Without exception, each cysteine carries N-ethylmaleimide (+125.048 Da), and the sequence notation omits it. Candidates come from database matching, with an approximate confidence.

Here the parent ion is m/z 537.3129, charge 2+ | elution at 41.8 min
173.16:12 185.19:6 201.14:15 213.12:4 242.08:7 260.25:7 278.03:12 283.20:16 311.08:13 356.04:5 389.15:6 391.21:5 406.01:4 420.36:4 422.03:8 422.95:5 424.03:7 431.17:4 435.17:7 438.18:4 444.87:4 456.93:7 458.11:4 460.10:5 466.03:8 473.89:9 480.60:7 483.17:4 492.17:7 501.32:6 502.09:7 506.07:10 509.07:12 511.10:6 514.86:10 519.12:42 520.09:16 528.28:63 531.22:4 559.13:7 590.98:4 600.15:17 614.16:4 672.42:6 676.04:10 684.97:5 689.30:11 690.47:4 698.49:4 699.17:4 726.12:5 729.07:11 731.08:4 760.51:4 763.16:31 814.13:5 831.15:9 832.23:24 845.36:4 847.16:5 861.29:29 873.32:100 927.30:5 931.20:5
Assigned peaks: 389.15 (y3); 460.10 (y4); 559.13 (y5); 729.07 (y7); 873.32 (y9); 201.14 (b2); 514.86 (b6); 614.16 (b7); 814.13 (b9); 927.30 (b10); 528.28 (p-H2O(2+))
Call: TVGSGIVAEIK
Match probability: 0.99
Next best: none
Mods: none
Calculated monoisotopic mass: 1072.6128 Da
Backbone bonds with an ion: 7 of 10
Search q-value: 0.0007

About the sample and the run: Protease: trypsin. Which instrument and fragmentation? Orbitrap Fusion Lumos and CID. Expect fragment mass errors of up to 0.5 m/z.